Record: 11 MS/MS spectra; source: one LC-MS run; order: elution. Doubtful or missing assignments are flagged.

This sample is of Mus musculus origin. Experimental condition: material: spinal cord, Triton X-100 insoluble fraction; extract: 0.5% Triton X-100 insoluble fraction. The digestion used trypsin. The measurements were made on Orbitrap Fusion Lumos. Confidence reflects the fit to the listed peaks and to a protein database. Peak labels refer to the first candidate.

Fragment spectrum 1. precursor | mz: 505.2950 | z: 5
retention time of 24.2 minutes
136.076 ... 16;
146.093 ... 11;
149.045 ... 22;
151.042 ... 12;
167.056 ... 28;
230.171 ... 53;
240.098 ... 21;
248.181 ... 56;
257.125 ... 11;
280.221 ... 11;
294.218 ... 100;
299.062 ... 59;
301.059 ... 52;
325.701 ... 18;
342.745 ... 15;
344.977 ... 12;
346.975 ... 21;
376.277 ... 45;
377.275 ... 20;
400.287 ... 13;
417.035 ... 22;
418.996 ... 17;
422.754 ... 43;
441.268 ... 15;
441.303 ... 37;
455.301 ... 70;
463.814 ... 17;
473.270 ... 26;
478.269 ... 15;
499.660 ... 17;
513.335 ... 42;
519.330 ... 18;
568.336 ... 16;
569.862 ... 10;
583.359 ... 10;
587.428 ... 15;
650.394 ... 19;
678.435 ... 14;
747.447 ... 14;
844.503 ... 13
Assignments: y1 +K(tmt) = 376.277 | y2 +H = 513.335 | y3 +H = 650.394 | y3^2 = 325.701 | y4 +P = 747.447 | y5 +P = 844.503 | y5^2 = 422.754 | b1 +(tmt)-K(tmt) = 587.428 | b1^2 = 294.218 | b2^2 +P = 342.745 | b4^2 +PQ = 455.301 | b5^2 +Q = 519.330 | b6^2 +Q = 583.359 | y6-17^2 = 478.269 | int QQ = 257.125 | tag ion = 230.171
Potential peptides: {"(tmt)-K(tmt)PPQQQQQQQPPHHK(tmt) via the M+1 peak": "99%"}

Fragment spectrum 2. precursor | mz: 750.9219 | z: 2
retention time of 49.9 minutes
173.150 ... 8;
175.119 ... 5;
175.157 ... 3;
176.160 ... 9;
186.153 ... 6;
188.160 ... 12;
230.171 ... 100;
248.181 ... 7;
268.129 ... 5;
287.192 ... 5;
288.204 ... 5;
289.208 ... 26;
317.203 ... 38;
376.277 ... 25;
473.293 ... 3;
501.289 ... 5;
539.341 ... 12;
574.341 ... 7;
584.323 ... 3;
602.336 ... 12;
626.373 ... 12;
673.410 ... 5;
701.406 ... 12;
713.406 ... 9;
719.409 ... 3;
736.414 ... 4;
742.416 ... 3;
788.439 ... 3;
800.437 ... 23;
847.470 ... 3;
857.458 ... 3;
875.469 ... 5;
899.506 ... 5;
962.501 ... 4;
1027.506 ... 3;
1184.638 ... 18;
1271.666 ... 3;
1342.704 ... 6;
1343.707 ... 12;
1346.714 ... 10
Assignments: y1 +K(tmt) = 376.277 | y2 +Y = 539.341 | y3 +S = 626.373 | y4 +S = 713.406 | y5 +S = 800.437 | y6 +V = 899.506 | y9 +PST = 1184.638 | b1 +(tmt)-S = 317.203 | b3 +PS = 501.289 | b4 +T = 602.336 | b5 +V = 701.406 | b6 +S = 788.439 | b7 +S = 875.469 | b8 +S = 962.501 | b4-18 = 584.323 | b7-18 = 857.458 | a1 = 289.208 | a3 = 473.293 | a4 = 574.341 | a5 = 673.410 | a7 = 847.470 | tag ion = 230.171
Potential peptides: {"(tmt)-SPSTVSSSYK(tmt)": "99%"}
Precursor error: +3.7 ppm

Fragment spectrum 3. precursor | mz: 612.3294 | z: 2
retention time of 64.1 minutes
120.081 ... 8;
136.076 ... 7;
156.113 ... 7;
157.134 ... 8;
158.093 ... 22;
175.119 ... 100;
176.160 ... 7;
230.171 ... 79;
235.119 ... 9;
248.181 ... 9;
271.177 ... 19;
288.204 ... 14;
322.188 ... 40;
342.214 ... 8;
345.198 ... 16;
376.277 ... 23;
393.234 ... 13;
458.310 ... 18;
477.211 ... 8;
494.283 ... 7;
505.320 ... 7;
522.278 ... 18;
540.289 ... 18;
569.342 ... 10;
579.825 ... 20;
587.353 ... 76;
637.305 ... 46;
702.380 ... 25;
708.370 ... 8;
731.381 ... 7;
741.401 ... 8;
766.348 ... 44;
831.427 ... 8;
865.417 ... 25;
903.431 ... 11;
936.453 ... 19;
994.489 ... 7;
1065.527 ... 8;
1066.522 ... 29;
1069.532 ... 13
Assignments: y1 +R = 175.119 | y2 +L = 288.204 | y4 +VA = 458.310 | y5 +E = 587.353 | y6 +N(deam) = 702.380 | y7 +E = 831.427 | b1 +(tmt)-Y = 393.234 | b2 +E = 522.278 | b3 +N(deam) = 637.305 | b4 +E = 766.348 | b5 +V = 865.417 | b6 +A = 936.453 | y1-17 = 158.093 | y2-17 = 271.177 | y3-17 = 342.214 | y5-18 = 569.342 | a2 = 494.283 | Imm-Y = 136.076 | tag ion = 230.171
Potential peptides: {"(tmt)-YEN(deam)EVALR": "99%"}
Precursor error: +3.7 ppm

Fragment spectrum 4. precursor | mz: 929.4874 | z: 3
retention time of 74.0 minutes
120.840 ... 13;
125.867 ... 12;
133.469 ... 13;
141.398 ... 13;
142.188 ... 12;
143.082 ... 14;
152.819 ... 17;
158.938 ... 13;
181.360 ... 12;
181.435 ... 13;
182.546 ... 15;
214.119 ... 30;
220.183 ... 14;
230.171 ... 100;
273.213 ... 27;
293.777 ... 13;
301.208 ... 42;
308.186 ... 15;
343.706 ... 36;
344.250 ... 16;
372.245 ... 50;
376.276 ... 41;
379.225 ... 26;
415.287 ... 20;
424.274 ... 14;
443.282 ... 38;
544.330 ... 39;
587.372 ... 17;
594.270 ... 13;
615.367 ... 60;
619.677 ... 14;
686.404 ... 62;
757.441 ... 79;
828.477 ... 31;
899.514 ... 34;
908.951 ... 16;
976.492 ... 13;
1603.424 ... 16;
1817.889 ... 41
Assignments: y1 +K(tmt) = 376.276 | y16^2 = 908.951 | b1 +(tmt)-A = 301.208 | b2 +A = 372.245 | b3 +A = 443.282 | b4 +T = 544.330 | b5 +A = 615.367 | b6 +A = 686.404 | b7 +A = 757.441 | b8 +A = 828.477 | b9 +A = 899.514 | a1 = 273.213 | a2 = 344.250 | a3 = 415.287 | a5 = 587.372 | int AA = 143.082 | int AAA = 214.119 | tag ion = 230.171
Potential peptides: {"(tmt)-AAATAAAAAAPSGGGGGGEEERLEEK(tmt)": "90%"}
Precursor error: +5.6 ppm

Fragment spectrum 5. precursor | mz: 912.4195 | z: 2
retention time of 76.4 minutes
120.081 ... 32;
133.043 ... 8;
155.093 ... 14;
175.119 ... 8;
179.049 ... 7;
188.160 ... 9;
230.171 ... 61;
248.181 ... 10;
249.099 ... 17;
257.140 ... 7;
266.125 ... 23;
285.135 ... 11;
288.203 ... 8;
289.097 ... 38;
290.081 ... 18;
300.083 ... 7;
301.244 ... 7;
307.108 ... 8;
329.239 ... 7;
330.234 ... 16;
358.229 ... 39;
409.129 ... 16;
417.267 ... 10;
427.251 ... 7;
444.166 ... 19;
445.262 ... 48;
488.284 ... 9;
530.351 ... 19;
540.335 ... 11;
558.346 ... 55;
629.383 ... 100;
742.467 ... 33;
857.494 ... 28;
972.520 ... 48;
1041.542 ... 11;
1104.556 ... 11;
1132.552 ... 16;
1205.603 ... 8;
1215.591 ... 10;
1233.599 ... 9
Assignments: y1 +C(cam) = 179.049 | y2 +Q = 307.108 | y3 +H = 444.166 | b1 +(tmt)-Q = 358.229 | b2 +S = 445.262 | b3 +I = 558.346 | b4 +A = 629.383 | b5 +I = 742.467 | b6 +D = 857.494 | b7 +D = 972.520 | b8 +C(cam) = 1132.552 | b9 +T = 1233.599 | y2-18 = 289.097 | y2-17 = 290.081 | b2-18 = 427.251 | b3-18 = 540.335 | b9-18 = 1215.591 | a1 = 330.234 | a2 = 417.267 | a3 = 530.351 | a8 = 1104.556 | a9 = 1205.603 | int FH-28 = 257.140 | int HQ = 266.125 | int FH = 285.135 | Imm-F = 120.081 | Imm-C(cam) = 133.043 | tag ion = 230.171
Potential peptides: {"(tmt)-QSIAIDDC(cam)TFHQC(cam)": "99%"}
Precursor error: +3.5 ppm

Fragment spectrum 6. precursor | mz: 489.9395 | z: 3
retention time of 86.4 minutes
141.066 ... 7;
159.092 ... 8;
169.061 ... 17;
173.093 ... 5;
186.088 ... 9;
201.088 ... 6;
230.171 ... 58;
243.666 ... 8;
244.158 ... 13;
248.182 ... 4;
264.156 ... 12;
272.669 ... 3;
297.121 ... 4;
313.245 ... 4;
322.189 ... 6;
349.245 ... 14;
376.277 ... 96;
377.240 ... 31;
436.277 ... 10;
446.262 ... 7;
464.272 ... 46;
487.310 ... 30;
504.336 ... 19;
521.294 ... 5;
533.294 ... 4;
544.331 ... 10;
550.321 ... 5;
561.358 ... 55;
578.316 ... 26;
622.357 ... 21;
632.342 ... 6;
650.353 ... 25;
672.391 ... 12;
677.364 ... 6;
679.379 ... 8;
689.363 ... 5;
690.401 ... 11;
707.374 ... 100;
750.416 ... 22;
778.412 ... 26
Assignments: y1 +K(tmt) = 376.277 | y2 +Q = 504.336 | y3 +G = 561.358 | y4 +E = 690.401 | b1 +(tmt)-F = 377.240 | b2 +S = 464.272 | b3 +W = 650.353 | b4 +G = 707.374 | b5 +A = 778.412 | y2-17 = 487.310 | y2-17^2 = 244.158 | y3-17 = 544.331 | y3-17^2 = 272.669 | y4-18 = 672.391 | b2-18 = 446.262 | b3-18 = 632.342 | b4-18 = 689.363 | a1 = 349.245 | a2 = 436.277 | a3 = 622.357 | a4 = 679.379 | a5 = 750.416 | int AE-28 = 173.093 | int GQ = 186.088 | int AE = 201.088 | Imm-W = 159.092 | tag ion = 230.171
Potential peptides: {"(tmt)-FSWGAEGQK(tmt)": "99%"}
Precursor error: +2.9 ppm

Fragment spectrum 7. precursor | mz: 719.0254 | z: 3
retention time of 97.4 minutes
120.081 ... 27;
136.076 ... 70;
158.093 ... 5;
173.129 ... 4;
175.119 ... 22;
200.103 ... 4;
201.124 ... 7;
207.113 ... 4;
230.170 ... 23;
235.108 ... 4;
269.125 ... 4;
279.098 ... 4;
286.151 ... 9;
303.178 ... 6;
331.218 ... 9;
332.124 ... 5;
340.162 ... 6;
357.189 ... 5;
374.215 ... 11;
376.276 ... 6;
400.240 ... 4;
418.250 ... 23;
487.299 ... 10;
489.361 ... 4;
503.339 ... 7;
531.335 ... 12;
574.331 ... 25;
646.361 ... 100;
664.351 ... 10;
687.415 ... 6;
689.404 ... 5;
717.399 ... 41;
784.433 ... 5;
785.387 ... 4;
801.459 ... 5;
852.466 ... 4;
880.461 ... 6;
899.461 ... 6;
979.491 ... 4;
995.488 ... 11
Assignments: y1 +R = 175.119 | y2 +Q = 303.178 | y3 +A = 374.215 | y4 +L = 487.299 | y5 +S = 574.331 | y6 +I = 687.415 | y7 +N = 801.459 | b1 +(tmt)-T = 331.218 | b2 +S = 418.250 | b3 +I = 531.335 | b4 +D = 646.361 | b5 +A = 717.399 | b6 +Y = 880.461 | b7 +D = 995.488 | y1-17 = 158.093 | y2-17 = 286.151 | y3-17 = 357.189 | y7-17 = 784.433 | y8-17 = 899.461 | b2-18 = 400.240 | a3 = 503.339 | a5 = 689.404 | a6 = 852.466 | int SI-28 = 173.129 | int AQ = 200.103 | int SI = 201.124 | int AY-28 = 207.113 | int AY = 235.108 | int YD = 279.098 | Imm-F = 120.081 | Imm-Y = 136.076 | tag ion = 230.170
Potential peptides: {"(tmt)-TSIDAYDN(-nh3)FDNISLAQR": "55%", "(tmt)-TSIDAYDNFDN(-nh3)ISLAQR": "15%"}
These differ only in where the modification sits.

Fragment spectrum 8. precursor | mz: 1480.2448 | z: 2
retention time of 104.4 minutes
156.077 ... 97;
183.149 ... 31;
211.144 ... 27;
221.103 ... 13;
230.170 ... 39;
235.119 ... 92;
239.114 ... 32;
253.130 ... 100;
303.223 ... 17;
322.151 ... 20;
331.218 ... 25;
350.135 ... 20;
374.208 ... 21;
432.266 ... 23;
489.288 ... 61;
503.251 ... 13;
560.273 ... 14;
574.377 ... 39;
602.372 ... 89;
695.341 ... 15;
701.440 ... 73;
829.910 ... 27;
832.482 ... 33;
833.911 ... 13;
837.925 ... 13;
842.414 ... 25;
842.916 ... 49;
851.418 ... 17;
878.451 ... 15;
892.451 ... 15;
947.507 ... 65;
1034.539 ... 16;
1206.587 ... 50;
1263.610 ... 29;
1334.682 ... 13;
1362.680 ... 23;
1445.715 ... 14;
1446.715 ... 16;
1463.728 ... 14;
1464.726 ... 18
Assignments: y1 +H = 156.077 | y2 +P = 253.130 | b1 +(tmt)-T = 331.218 | b2 +T = 432.266 | b3 +G = 489.288 | b4 +I = 602.372 | b5 +V = 701.440 | b6 +M = 832.482 | b7 +D = 947.507 | b8 +S = 1034.539 | b10 +GD = 1206.587 | b11 +G = 1263.610 | b12 +V = 1362.680 | b13 +T = 1463.728 | b15^2 +HT = 851.418 | y2-18 = 235.119 | b13-18 = 1445.715 | b15-18^2 = 842.414 | a1 = 303.223 | a4 = 574.377 | a12 = 1334.682 | int PI-28 = 183.149 | int PI = 211.144 | int TH-18 = 221.103 | int TH = 239.114 | int YEG = 350.135 | int PIY = 374.208 | int PIYE = 503.251 | int PIYEG = 560.273 | tag ion = 230.170 | b15-18^2 isotope = 842.916 | b13-18 isotope = 1446.715 | b13 isotope = 1464.726
Potential peptides: {"(tmt)-TTGIVMDSGDGVTHTVPIYEGYALPH": "99%"}
Precursor error: +3.9 ppm

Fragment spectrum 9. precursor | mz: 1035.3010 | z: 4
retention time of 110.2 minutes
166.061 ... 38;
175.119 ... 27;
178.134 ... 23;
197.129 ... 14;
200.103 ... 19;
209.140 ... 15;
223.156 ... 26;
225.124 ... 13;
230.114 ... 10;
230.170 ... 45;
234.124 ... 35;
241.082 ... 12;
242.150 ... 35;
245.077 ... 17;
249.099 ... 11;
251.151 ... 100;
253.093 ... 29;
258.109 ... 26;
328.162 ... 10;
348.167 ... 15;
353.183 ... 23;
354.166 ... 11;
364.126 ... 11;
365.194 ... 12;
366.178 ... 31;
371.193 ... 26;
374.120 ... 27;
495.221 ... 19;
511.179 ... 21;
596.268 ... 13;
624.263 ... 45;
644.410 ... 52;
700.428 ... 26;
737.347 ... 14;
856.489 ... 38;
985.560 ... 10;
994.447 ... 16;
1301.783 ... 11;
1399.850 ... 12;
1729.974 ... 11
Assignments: y1 +R = 175.119 | y6 = 644.410 | y8 +PD = 856.489 | y11 +VSK(tmt) = 1399.850 | y11^2 = 700.428 | y16^2 = 985.560 | b2 +LH = 251.151 | b3 +D = 366.178 | b4 +E = 495.221 | b5 +E = 624.263 | b6 +I = 737.347 | b8 +QE = 994.447 | b3-18 = 348.167 | a2 = 223.156 | a5 = 596.268 | int QA = 200.103 | int QE-28 = 230.114 | int IQ = 242.150 | int DE = 245.077 | int HD = 253.093 | int QE = 258.109 | int QAQ = 328.162 | int EIQ-18 = 353.183 | int QHV = 365.194 | int EIQ = 371.193 | int DEE = 374.120 | int HDEE = 511.179 | tag ion = 230.170
Potential peptides: {"LHDEEIQELQAQIQEQHVQIDVDVSK(tmt)PDLTAALR": "90%"}
Precursor error: +4.9 ppm

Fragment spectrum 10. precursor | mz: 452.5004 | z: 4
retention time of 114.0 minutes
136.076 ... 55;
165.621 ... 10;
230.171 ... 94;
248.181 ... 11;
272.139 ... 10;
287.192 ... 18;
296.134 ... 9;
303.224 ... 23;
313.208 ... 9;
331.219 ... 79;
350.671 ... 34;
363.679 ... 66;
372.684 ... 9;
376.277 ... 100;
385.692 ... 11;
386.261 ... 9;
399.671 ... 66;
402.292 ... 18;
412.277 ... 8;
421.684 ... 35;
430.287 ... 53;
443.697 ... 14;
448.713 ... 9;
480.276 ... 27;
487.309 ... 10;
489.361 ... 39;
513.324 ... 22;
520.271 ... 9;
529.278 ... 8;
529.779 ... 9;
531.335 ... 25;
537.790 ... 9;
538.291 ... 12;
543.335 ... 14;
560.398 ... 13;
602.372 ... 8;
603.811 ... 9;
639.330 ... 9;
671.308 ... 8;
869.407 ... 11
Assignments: y1 +K(tmt) = 376.277 | y2 +L = 489.361 | y3 +A = 560.398 | y7^2 = 537.790 | b1 +(tmt)-T = 331.219 | b2 +V = 430.287 | b3 +T = 531.335 | b4 +A = 602.372 | y7-17^2 = 529.278 | b2-18 = 412.277 | b3-18 = 513.324 | a1 = 303.224 | a2 = 402.292 | Imm-Y = 136.076 | tag ion = 230.171 | y7-17^2 isotope = 529.779 | y7^2 isotope = 538.291
Potential peptides: {"(tmt)-TVTAMDVVYALK(tmt) plus a calcium ion in place of two protons (+37.947 Da), site not determined": "90%"}

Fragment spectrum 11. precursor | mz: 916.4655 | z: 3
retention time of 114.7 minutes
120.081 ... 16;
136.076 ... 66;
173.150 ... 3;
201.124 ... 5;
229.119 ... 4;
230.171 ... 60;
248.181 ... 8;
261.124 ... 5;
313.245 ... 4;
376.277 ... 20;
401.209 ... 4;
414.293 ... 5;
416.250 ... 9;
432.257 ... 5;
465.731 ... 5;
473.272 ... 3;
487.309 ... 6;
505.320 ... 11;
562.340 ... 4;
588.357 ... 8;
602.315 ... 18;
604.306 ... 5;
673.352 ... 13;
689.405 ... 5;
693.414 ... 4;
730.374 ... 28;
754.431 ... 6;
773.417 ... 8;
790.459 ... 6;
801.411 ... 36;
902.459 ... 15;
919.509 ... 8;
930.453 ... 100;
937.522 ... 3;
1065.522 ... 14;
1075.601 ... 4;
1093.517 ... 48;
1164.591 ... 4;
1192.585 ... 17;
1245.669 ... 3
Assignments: y1 +K(tmt) = 376.277 | y2 +E = 505.320 | b1 +(tmt)-W = 416.250 | b2 +G = 473.272 | b3 +E = 602.315 | b4 +A = 673.352 | b5 +G = 730.374 | b6 +A = 801.411 | b7 +E = 930.453 | b8 +Y = 1093.517 | b9 +V = 1192.585 | y2-18 = 487.309 | y3-64 = 588.357 | y4-64 = 689.405 | y6-64 = 937.522 | a6 = 773.417 | a7 = 902.459 | a8 = 1065.522 | a9 = 1164.591 | int VE-28 = 201.124 | int VE = 229.119 | Imm-F = 120.081 | Imm-Y = 136.076 | tag ion = 230.171
Potential peptides: {"(tmt)-WGEAGAEYVVES(-h2o)TGVFTTM(ox)EK(tmt)": "25%", "(tmt)-WGEAGAEYVVESTGVFTT(-h2o)M(ox)EK(tmt)": "15%", "(tmt)-WGEAGAEYVVESTGVFT(-h2o)TM(ox)EK(tmt)": "15%", "(tmt)-WGEAGAEYVVEST(-h2o)GVFTTM(ox)EK(tmt)": "15%"}
These differ only in where the modification sits.